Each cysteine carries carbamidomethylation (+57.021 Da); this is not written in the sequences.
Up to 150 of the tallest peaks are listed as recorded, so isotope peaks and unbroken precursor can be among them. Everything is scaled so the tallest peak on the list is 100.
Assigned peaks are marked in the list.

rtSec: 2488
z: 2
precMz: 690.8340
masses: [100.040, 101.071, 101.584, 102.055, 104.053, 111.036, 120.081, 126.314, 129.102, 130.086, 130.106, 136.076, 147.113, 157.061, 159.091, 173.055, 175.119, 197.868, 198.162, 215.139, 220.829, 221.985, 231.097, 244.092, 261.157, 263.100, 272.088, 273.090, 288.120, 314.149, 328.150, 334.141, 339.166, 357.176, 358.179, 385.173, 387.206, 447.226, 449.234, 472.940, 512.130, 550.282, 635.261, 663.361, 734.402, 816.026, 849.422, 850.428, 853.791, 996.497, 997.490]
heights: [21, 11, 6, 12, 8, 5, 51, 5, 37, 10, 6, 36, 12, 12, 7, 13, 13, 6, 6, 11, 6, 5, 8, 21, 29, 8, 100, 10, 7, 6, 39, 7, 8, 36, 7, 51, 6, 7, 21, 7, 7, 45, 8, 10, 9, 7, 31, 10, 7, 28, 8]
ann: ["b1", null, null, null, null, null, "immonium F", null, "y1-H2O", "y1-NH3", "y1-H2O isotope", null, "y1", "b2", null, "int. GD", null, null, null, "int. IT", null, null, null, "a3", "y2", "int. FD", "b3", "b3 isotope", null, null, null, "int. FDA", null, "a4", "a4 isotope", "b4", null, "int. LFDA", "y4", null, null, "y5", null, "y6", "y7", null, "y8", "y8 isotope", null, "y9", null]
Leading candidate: [+42.0106]-GGDLFDAITSTNK
Assignment confidence: firm, 99%
PTMs: acetylation on the N-terminus | Monoisotopic mass: 1379.6569 Da | Explained intensity: 71% | Taxon: Homo sapiens | Residues whose order the peaks leave open: S10-T11

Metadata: Organism(s): Homo sapiens. Experimental condition: run type: fraction series; material: post-mortem brain tissue; clinical group: dementia; fraction: ERLIC fraction 14. The protein sample was treated with trypsin for digestion. The technique used to fragment the peptides was HCD.